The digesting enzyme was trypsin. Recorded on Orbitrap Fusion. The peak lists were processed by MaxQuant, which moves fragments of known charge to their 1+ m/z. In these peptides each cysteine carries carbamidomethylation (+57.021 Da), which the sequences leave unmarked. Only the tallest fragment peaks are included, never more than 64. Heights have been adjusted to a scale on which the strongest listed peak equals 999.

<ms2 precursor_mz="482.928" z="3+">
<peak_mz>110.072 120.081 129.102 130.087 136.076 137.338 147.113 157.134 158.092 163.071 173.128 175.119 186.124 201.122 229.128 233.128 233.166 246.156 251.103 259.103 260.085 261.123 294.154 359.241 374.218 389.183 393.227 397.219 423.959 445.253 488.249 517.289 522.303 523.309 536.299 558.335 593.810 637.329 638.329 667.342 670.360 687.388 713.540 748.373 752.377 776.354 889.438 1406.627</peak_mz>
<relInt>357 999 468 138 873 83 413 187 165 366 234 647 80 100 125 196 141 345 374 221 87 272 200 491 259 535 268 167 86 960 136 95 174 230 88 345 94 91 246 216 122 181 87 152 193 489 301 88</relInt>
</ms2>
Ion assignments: 120.081 -> imm F; 158.092 -> y1-NH3; 175.119 -> y1; 229.128 -> y2-NH3; 233.166 -> a2; 246.156 -> y2; 374.218 -> y3; 445.253 -> y4; 536.299 -> y9++; 558.335 -> y5; 593.810 -> y10++; 667.342 -> y11++; 776.354 -> b6; 889.438 -> b7
Match: LFDRDELIAQAR - 99%
Elemental formula: C63H103N19O20 | Monoisotopic mass: 1445.7627 Da | Intensity explained: 39% | Bond coverage: 9 of 11 | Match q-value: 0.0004 | Order not shown by the fragments: R4-E6